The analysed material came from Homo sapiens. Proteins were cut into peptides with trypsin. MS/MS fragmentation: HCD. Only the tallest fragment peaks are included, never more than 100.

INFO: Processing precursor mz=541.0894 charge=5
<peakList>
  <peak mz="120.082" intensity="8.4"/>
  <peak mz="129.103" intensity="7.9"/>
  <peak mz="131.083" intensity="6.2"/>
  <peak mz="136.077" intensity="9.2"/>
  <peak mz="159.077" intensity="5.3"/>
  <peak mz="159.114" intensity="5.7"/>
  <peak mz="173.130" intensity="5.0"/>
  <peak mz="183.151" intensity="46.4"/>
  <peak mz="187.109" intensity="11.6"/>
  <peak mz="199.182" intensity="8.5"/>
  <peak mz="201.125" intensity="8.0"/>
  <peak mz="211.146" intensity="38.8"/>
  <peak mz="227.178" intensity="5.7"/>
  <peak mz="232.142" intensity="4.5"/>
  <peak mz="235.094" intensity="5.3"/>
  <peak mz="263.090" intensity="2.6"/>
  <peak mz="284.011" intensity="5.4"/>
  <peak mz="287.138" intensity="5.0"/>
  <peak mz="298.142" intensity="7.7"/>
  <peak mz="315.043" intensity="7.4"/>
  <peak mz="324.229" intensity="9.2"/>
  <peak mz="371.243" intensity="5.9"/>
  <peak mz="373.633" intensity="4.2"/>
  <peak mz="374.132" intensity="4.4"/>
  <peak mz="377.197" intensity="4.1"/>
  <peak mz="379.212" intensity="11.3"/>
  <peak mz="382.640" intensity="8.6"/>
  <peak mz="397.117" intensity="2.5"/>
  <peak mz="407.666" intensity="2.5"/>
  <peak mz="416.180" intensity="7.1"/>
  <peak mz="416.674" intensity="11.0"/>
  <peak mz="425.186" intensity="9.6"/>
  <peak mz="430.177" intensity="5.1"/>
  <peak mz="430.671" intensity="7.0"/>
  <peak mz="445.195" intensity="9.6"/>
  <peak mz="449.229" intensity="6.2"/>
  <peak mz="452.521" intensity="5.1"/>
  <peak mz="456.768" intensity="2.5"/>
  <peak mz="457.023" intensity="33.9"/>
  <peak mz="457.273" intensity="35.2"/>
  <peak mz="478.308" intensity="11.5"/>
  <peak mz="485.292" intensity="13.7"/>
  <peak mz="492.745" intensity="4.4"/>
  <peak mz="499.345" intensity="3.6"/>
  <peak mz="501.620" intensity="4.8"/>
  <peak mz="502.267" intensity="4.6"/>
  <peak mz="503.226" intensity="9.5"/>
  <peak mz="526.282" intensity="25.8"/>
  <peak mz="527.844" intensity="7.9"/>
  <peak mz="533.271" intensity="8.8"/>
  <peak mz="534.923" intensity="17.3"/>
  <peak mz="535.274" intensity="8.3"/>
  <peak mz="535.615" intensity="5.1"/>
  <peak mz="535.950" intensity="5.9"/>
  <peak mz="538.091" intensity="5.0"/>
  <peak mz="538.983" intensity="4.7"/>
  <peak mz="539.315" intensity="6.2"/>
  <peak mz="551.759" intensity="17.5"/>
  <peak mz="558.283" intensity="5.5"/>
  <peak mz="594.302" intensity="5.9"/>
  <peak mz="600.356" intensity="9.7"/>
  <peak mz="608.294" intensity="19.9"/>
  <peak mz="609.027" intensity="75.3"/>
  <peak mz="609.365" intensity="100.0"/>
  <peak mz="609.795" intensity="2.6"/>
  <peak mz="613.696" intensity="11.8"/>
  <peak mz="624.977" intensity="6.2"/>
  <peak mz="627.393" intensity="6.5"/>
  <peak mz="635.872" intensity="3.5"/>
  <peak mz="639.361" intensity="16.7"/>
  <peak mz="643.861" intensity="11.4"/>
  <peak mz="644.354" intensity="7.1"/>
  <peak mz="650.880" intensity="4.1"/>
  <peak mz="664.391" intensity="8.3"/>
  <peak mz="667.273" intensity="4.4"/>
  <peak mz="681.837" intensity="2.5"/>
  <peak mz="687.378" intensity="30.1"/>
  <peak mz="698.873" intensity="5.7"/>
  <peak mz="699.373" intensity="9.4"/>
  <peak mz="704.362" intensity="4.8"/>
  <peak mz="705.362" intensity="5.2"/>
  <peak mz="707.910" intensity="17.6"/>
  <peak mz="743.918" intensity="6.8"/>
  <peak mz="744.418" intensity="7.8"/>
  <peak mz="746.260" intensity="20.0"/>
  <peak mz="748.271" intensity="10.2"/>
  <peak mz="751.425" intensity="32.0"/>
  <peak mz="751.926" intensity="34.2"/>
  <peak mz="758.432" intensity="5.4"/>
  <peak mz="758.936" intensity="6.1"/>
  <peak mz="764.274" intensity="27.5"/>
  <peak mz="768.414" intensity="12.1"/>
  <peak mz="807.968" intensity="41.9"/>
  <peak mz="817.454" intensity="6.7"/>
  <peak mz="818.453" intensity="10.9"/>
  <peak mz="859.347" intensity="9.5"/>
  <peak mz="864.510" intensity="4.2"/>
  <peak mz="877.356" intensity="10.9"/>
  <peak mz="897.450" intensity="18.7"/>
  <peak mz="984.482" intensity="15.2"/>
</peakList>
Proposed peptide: YHM(ox)DNSLPIISSGSEVSLKQPVRK, probability 0.90
Formula: C117H193N33O38S
Calculated monoisotopic mass: 2700.3905 Da
Error: +7.4 ppm
Matched intensity: 39%
Backbone bonds with an ion: 10 of 23
Source protein: SHC-transforming protein 4 (SHC4, Q6S5L8)
Neutral mass: 2700.411 Da
Order taken from the database: Y1-S6, G13-E15, S17-K19, Q20-K24
Peak labels: 129.103 -> y1-H2O, 136.077 -> immonium Y, 324.229 -> int LPI, 373.633 -> b6-H2O(2+), 382.640 -> b6(2+), 430.177 -> b7-H2O(2+), 430.671 -> b7-NH3(2+), 478.308 -> y8(2+), 527.844 -> y9(2+), 538.983 -> y15(3+), 539.315 -> y15(3+) isotope, 609.027 -> y17(3+), 609.365 -> y17(3+) isotope, 627.393 -> y5, 664.391 -> y12(2+), 707.910 -> y13(2+), 746.260 -> b6-H2O, 751.425 -> y14(2+), 751.926 -> y14(2+) isotope, 764.274 -> b6, 807.968 -> y15(2+), 859.347 -> b7-H2O, 864.510 -> y16(2+), 877.356 -> b7